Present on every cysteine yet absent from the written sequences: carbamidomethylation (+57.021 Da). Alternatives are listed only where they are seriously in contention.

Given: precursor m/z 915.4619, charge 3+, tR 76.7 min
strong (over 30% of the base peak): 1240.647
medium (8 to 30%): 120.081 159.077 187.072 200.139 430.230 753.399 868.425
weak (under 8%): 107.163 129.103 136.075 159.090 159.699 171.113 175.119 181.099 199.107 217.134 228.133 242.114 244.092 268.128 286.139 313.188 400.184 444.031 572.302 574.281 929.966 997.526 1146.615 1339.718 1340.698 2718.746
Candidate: DATPTSNSIFNSAVVPFKDGFAGVFR, strong
Modifications: none; Molecular formula: C125H186N32O38; Monoisotopic mass: 2743.3606 Da; Share of listed intensity explained: 71%; Backbone bonds with an ion: 7 of 25; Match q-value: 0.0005; Protein match: Beta-1,4-mannooligosaccharide phosphorylase (FUT82_11530, A0A0B7GW87); Location: 37-62; Stretches of unproven order: D1-A2, T3-V14, F17-K18, G20-F25
Annotated peaks: y1 at 175.12, y7 at 753.40, y8 at 868.43, y10(2+) at 572.30, y11 at 1240.65, y12 at 1339.72, b2 at 187.07, b18-H2O(2+) at 929.97, a2 at 159.08, internal-AV at 171.11, internal-TP-H2O at 181.10, internal-TP at 199.11, internal-PTS-H2O at 268.13, internal-PTS at 286.14, imm. F at 120.08
Probably co-isolated: NIDGALVAQIFLGSPADK/2 at m/z 915.00, with b2 at 228.13, b4 at 400.18, y4 at 430.23, y6 at 574.28, y11 at 1146.62

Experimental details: Sample conditions: material: cell pellet. enzyme=trypsin. Which instrument? Q Exactive.